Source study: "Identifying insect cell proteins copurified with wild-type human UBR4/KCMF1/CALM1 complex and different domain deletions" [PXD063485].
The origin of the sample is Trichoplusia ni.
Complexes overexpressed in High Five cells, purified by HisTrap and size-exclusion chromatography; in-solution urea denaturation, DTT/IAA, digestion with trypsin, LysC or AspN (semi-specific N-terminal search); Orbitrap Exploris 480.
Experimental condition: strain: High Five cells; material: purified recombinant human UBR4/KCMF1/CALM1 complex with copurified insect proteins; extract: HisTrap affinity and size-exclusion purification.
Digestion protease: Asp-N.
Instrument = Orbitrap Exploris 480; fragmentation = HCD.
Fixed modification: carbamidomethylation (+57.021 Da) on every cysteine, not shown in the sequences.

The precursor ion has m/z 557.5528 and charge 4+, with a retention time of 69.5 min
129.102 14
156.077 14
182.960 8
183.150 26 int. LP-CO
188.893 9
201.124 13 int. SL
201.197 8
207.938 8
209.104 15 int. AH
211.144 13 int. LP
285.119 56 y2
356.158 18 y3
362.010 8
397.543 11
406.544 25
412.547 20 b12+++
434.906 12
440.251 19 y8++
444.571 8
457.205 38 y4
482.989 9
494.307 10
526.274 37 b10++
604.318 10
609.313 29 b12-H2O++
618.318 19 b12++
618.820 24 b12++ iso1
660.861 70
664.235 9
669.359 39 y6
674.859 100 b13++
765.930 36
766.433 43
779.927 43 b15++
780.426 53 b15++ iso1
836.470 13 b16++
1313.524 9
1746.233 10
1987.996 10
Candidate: DSAASRVRAHPSLPLLVTAHE, 90%
Source protein: Striatin-3 (LOC113497250, A0A7E5VW16)
Protein positions: 568-588
Order taken from the database: D1-H10, P11-S12, P14-L15, H20-E21